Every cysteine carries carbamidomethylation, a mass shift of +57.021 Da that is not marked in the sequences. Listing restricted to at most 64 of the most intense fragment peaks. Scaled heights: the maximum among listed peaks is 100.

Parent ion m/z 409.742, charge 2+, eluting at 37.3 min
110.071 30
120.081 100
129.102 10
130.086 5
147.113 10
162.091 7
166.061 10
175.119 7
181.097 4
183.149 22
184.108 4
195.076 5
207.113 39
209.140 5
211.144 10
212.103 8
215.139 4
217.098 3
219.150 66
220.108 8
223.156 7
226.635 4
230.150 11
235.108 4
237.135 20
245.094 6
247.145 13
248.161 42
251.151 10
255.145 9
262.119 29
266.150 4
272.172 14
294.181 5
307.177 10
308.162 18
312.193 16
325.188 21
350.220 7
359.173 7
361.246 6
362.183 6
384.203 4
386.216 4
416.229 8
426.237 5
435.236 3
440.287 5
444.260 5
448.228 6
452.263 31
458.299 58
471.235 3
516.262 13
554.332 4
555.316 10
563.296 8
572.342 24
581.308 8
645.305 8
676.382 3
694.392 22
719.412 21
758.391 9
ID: VFNPITK, firm, 99%
Mods: none | Monoisotopic mass: 817.4698 Da | Intensity explained: 58% | Bonds covered: 6 of 6 | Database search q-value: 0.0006 | Protein's organism: Zalophus californianus | Residues whose order the peaks leave open: none
Peak identities: imm(F) = 120.081; y1-H2O = 129.102; y1-NH3 = 130.086; y1 = 147.113; int(PI-CO) = 183.149; int(NP-CO) = 184.108; int(PI) = 211.144; int(NP) = 212.103; int(IT) = 215.139; a2 = 219.150; y2-H2O = 230.150; b2 = 247.145; y2 = 248.161; int(FN) = 262.119; int(PIT-H2O) = 294.181; int(PIT) = 312.193; int(NPI) = 325.188; int(FNP) = 359.173; y3 = 361.246; int(NPIT) = 426.237; y4-H2O = 440.287; y4 = 458.299; y5-H2O = 554.332; y5-NH3 = 555.316; y5 = 572.342; y6 = 719.412
Likely also present: SFVHLEPM[+15.9949]PR, charge 3, m/z 410.21; its peaks: y1 = 175.119; b2 = 235.108; y2 = 272.172; b4 = 471.235; y4 = 516.262; y5 = 645.305; y6 = 758.391

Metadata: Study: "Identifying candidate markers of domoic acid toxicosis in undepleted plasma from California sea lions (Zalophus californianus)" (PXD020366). The sample was prepared from Zalophus californianus. Re-analysis of undepleted plasma from California sea lions with or without chronic domoic acid toxicosis, to find candidate protein markers of the disease. 31 plasma samples (14 with toxicosis, 17 without) were analysed in randomized order by label-free shotgun proteomics, with a pooled sample as technical replicate. The sample: material: plasma, undepleted. enzyme=trypsin. Instrument: Orbitrap Fusion Lumos.